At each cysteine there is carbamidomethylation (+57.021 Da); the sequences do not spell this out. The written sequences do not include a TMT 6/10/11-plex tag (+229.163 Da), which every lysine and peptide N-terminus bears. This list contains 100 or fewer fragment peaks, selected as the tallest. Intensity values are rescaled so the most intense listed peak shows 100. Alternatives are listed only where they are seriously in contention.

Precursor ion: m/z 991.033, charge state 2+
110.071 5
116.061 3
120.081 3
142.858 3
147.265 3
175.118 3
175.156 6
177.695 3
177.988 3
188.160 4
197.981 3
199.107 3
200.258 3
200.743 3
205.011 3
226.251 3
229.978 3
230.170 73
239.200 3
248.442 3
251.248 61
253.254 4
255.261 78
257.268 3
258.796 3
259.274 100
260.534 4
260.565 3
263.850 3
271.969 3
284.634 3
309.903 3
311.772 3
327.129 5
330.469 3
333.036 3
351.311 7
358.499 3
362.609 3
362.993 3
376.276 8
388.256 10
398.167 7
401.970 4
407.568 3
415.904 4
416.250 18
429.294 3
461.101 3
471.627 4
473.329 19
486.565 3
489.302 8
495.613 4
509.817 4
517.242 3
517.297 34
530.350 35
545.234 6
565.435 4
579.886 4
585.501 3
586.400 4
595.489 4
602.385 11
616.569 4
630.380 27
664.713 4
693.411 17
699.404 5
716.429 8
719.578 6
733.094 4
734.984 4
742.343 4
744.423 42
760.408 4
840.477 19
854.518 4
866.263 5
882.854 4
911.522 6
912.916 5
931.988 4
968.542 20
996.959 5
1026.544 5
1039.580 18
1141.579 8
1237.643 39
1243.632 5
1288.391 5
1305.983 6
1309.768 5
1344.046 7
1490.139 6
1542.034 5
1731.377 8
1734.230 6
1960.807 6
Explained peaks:
376.276	y1+ +K
473.329	y2+ +P
530.350	y3+ +G
693.411	y4+ +Y
840.477	y5+ +F
911.522	y6+ +A
968.542	y7+ +G
1237.643	y10+ +PGD
416.250	b1+ +W
517.297	b2+ +T
630.380	b3+ +L
744.423	b4+ +N
1141.579	b9+
388.256	a1+
489.302	a2+
602.385	a3+
716.429	a4+
327.129	int. PGDG
398.167	int. PGDGA
545.234	int. PGDGAF
120.081	immonium F
230.170	cleaved tag
Call: WTLNPGDGAFYGPK, confident
Modifications: only the fixed ones
Formula: C88[13C]8H139N19[15N]2O24
Theoretical neutral mass: 1980.0511 Da
Explained intensity: 43%
Backbone bonds with an ion: 11 of 13
Protein: threonine--tRNA ligase (MGAL_10B042601, A0A8B6C556)
Protein's organism: Mytilus galloprovincialis
Observed mass: 1980.051 Da
Order not shown by the fragments: P5-D7

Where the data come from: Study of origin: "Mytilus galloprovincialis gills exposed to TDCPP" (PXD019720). Source species: Mytilus galloprovincialis. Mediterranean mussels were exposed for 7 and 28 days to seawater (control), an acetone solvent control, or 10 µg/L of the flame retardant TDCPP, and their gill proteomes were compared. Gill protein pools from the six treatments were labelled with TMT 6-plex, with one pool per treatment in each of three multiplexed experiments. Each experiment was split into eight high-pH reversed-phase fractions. Recorded for this sample: run type: fraction series; material: gills; mixed conditions: control, solvent control (acetone) and TDCPP 10 µg/L at 7 and 28 days; extract: high pH reversed-phase peptide fraction; fraction: fraction 7. Digestion was done with trypsin. The experiment used LTQ Orbitrap Elite as its mass spectrometer.